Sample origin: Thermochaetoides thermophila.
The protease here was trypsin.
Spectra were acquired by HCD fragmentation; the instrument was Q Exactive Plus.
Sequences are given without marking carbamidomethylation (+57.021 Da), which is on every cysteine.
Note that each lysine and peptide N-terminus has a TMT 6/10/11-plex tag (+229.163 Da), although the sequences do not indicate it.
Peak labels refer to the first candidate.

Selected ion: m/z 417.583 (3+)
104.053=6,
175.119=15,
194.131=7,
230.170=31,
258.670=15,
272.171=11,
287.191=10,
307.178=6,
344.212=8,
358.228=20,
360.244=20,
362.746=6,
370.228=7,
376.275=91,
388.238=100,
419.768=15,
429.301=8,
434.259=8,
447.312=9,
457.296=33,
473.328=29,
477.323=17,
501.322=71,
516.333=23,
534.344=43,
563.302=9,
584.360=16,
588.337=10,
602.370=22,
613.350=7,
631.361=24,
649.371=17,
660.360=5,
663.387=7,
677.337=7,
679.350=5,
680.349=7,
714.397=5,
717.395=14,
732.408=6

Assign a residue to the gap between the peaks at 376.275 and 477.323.
Taking the difference yields 101.048, in agreement with threonine (T), residue mass 101.048.

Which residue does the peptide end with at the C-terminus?
Lysine (K)

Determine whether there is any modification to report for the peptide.
No, there is none to report.

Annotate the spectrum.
[(376.275, "y1 +K"), (477.323, "y2 +T"), (534.344, "y3 +G"), (649.371, "y4 +D"), (287.191, "b1 +G"), (388.238, "b2 +T"), (501.322, "b3 +L"), (602.370, "b4 +T"), (717.395, "b5 +D"), (516.333, "y3-H2O"), (258.670, "y3-H2O 2+"), (631.361, "y4-H2O"), (732.408, "y5-H2O"), (370.228, "b2-H2O"), (584.360, "b4-H2O"), (360.244, "a2"), (473.328, "a3"), (230.170, "cleaved tag")]

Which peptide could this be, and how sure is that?
GTLTDGTK
Match confidence: 99%

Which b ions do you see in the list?
b1, b2, b3, b4 and b5.